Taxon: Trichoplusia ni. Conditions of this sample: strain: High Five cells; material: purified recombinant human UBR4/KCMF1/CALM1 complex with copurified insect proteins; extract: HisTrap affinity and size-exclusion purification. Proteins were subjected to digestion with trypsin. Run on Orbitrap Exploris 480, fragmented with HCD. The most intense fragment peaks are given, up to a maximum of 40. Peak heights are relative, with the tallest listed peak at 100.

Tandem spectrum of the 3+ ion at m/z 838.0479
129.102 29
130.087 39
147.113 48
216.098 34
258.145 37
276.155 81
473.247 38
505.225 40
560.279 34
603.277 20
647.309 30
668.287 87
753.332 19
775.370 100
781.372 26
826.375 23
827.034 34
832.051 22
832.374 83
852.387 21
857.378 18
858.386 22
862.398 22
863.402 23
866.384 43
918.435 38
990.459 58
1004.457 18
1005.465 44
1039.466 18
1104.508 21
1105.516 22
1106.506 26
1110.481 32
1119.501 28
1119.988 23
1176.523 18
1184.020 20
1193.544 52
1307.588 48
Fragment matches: 147.113 y1, 276.155 y2, 505.225 y4, 668.287 y5, 781.372 y6, 918.435 y7, 1005.465 y8, 1106.506 y9, 1193.544 y10, 1307.588 y11, 473.247 b4, 560.279 b5, 647.309 b6, 775.370 b7, 862.398 b8, 990.459 b9, 1104.508 b10, 603.277 b11++, 866.384 b16++, 1004.457 b18++, 129.102 y1-H2O, 130.087 y1-NH3, 258.145 y2-H2O, 1176.523 y10-NH3, 753.332 y13-NH3++, 857.378 b16-H2O++, 1110.481 b20-NH3++, 832.051 parent-H2O+++, 832.374 parent-NH3+++, 216.098 internal SQ, 863.402 b8 13C, 1105.516 b10 13C
Rank 1: [+43.0058]-RSSVSSQSQNTNSTSHIYNDEK
Probability correct: 75%